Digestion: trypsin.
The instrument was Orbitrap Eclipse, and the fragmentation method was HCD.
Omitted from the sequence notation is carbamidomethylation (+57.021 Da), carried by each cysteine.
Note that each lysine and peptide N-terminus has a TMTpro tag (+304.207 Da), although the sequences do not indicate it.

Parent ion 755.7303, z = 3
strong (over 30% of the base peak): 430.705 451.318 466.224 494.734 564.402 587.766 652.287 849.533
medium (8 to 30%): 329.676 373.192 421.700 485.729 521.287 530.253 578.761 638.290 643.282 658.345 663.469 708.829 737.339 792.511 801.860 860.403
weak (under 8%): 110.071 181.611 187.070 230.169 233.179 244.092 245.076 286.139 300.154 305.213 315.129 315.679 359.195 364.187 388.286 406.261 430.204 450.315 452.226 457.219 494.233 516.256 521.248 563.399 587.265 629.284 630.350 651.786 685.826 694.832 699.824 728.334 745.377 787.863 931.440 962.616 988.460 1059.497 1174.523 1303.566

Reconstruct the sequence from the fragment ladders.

Neutral mass 2264.169 Da (precursor m/z 755.7303, 3+).

y ladder, starting at 19.018 for water plus a proton, read from the C-terminus:
y1 451.318: +432.300 = K(+304.21)
y2 564.402: +113.084 = L/I
y3 663.469: +99.067 = V
y4 792.511: +129.042 = E
y5 849.533: +57.022 = G
y6 962.616: +113.083 = L/I
Step from the final y ion to the whole peptide (MH+): 1302.56 = an unread stretch

b series, read from the N-terminus, beginning at a proton (1.007):
b1 406.261: +405.254 = T with the terminal +304.21
b2 521.287: +115.026 = D
b3 658.345: +137.058 = H
b4 745.377: +87.032 = S
b5 860.403: +115.026 = D
b6 931.440: +71.037 = A
b7 988.460: +57.020 = G
b8 1059.497: +71.037 = A
b9 1174.523: +115.026 = D
b10 1303.566: +129.043 = E

The matching sequence is TDHSDAGADELGEVIK, which has a calculated mass of 2264.178 Da. The steps do not tell L from I, so the letters chosen there are not shown by the ladders.

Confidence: 99%
Interpreted peaks:
110.071 Imm-H
187.070 internal-DA
244.092 internal-DAG
245.076 internal-DE
286.139 internal-GEV
300.154 internal-ELG
305.213 cleaved tag
315.129 internal-DAGA
329.676 b3^2
364.187 b4-18^2
373.192 b4^2
406.261 b1
421.700 b5-18^2
430.705 b5^2
451.318 y1
457.219 b6-18^2
466.224 b6^2
485.729 b7-18^2
494.734 b7^2
521.248 b8-18^2
521.287 b2
530.253 b8^2
564.402 y2
578.761 b9-18^2
587.766 b9^2
630.350 a3
643.282 b10-18^2
652.287 b10^2
658.345 b3
663.469 y3
699.824 b11-18^2
708.829 b11^2
728.334 b12-18^2
737.339 b12^2
745.377 b4
792.511 y4
801.860 b13^2
849.533 y5
860.403 b5
931.440 b6
962.616 y6
988.460 b7
1059.497 b8
1174.523 b9
1303.566 b10